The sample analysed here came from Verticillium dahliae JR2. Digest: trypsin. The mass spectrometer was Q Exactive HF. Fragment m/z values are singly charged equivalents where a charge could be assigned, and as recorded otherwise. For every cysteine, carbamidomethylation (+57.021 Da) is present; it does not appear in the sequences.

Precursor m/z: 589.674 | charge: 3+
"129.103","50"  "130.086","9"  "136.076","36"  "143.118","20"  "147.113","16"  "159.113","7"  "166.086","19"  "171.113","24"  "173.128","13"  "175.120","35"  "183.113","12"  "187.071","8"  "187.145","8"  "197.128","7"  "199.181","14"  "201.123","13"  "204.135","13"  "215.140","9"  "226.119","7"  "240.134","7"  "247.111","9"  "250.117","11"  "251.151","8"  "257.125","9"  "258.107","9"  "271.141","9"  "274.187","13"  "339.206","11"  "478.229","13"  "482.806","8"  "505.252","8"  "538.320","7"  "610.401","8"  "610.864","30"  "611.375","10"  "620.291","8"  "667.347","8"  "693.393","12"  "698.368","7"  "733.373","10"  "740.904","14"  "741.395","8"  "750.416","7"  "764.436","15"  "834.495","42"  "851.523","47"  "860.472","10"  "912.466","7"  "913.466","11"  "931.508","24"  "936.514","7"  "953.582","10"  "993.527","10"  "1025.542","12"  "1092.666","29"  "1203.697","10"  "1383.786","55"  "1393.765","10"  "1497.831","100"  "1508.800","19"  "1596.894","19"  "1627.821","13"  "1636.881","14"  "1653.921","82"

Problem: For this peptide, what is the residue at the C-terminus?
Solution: Arginine (R).

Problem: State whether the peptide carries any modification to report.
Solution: None.

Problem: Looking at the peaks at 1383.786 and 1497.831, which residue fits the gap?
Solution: The distance between the peaks is 114.045, which fits the residue mass of asparagine (N), 114.043.

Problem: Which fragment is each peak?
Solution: 175.120 [y1], 851.523 [y7], 482.806 [y8++], 1092.666 [y9], 610.864 [y10++], 1383.786 [y11], 1497.831 [y12], 1596.894 [y13], 1653.921 [y14], 171.113 [b2], 834.495 [y7-NH3], 538.320 [y9-NH3++], 1203.697 [y10-NH3], 740.904 [y12-NH3++], 1636.881 [y14-NH3], 143.118 [a2], 197.128 [internal PV], 257.125 [internal QQ], 271.141 [internal GVN], 339.206 [internal QIP], 136.076 [Imm-Y]

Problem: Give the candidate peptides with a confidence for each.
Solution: LGVNYQQIPVNRPLR, 0.99